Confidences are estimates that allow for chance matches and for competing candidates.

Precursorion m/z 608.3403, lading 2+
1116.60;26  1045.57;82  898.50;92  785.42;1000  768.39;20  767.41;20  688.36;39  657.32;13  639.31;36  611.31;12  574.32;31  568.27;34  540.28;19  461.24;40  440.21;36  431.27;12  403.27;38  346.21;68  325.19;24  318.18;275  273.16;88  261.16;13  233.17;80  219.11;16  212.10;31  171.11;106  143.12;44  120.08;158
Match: VAFIPNIDGAAK, probability 99%
Mods: none
Monoisotopic mass: 1214.6659 Da
Mass error: +0.1 ppm
Bond coverage: 8 of 11
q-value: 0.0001
Species: Trichoplusia ni
Precursor neutral mass: 1214.666 Da
Order not shown by the fragments: G9-K12
Peak identities:
785.42 y8
318.18 b3
120.08 F immonium
171.11 b2
898.50 y9
1045.57 y10
233.17 int FI-CO
346.21 y4
143.12 a2
461.24 y5
688.36 y7
403.27 a4
440.21 int PNID
568.27 int PNIDGA
574.32 y6
212.10 int PN
1116.60 y11
325.19 int IPN
767.41 y8-H2O
768.39 y8-NH3
219.11 int AF
261.16 int FI
431.27 b4

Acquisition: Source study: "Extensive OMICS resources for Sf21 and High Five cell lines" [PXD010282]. Organisms in this study: Spodoptera frugiperda and Trichoplusia ni. Experimental condition: strain: High Five; material: cells; extract: tryptic peptides, high pH reversed-phase prefractionated; method: MaxQuant Andromeda peak list, HCD FTMS. Proteins were subjected to digestion with trypsin. Fragment peaks have been charge-reduced to 1+ wherever their charge could be determined.